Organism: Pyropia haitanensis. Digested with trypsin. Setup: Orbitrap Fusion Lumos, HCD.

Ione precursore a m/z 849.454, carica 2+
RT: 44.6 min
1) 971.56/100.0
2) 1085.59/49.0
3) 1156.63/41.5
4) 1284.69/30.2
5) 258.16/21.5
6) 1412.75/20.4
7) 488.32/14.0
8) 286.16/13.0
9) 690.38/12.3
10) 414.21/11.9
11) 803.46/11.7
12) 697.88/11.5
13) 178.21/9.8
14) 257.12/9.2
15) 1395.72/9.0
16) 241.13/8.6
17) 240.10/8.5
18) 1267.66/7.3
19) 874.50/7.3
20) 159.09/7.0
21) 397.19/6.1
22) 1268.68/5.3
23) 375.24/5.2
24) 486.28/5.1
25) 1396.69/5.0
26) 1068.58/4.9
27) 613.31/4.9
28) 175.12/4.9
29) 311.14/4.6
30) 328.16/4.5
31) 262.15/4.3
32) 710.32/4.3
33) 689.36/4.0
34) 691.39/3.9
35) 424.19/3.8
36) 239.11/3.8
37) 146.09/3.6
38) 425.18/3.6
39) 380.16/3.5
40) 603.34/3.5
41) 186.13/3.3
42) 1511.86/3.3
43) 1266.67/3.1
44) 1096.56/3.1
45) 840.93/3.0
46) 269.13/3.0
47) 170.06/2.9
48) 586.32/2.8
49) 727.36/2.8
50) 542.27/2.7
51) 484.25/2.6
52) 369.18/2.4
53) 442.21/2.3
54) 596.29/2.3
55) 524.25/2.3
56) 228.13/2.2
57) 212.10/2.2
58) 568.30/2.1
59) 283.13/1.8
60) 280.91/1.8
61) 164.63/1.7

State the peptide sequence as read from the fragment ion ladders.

A neutral mass of 1696.893 Da follows from the precursor at m/z 849.454 with charge 2+.

y series, read from the C-terminus, starting from water plus a proton (19.018):
y1 175.12: +156.10 = R
y2 262.15: +87.03 = S
y3 375.24: +113.09 = L/I
y4 488.32: +113.08 = L/I
y5 603.34: +115.02 = D
y6 690.38: +87.04 = S
y7 803.46: +113.08 = L/I
y8 874.50: +71.04 = A
y9 971.56: +97.06 = P
y10 1085.59: +114.03 = N
y11 1156.63: +71.04 = A
y12 1284.69: +128.06 = Q
y13 1412.75: +128.06 = Q
Step from the final y ion to the whole peptide (MH+): 285.15 = a gap that fits E + R, or V + W (order open)

For the b series, read from the N-terminus and start from a proton (1.007):
b2 286.16: +285.15 = a gap that fits E + R, or V + W (order open)
b3 414.21: +128.05 = Q
b4 542.27: +128.06 = Q
b5 613.31: +71.04 = A
b6 727.36: +114.05 = N

These singly charged ions give only part of the sequence: {285.15}QQANPALSDLLSR. L is written for L/I.

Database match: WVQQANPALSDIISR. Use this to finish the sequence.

285.15: WV, 285.148 by calculation
Its calculated mass is 1696.890 Da, and the precursor gives 1696.893.

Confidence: 99%
Assignments: {"y9": 971.56, "y10": 1085.59, "y11": 1156.63, "y12": 1284.69, "a2": 258.16, "y13": 1412.75, "y4": 488.32, "b2": 286.16, "y6": 690.38, "b3": 414.21, "y7": 803.46, "y13-18^2": 697.88, "internal QQ": 257.12, "y13-17": 1395.72, "y12-17": 1267.66, "y8": 874.50, "imm. W": 159.09, "b3-17": 397.19, "y3": 375.24, "y9^2": 486.28, "y10-17": 1068.58, "b5": 613.31, "y1": 175.12, "internal QQA": 328.16, "y2": 262.15, "b6-17": 710.32, "y5": 603.34, "y12-18": 1266.67, "y5-17": 586.32, "b6": 727.36, "b4": 542.27, "b5-17": 596.29, "internal VQ": 228.13, "internal NP": 212.10}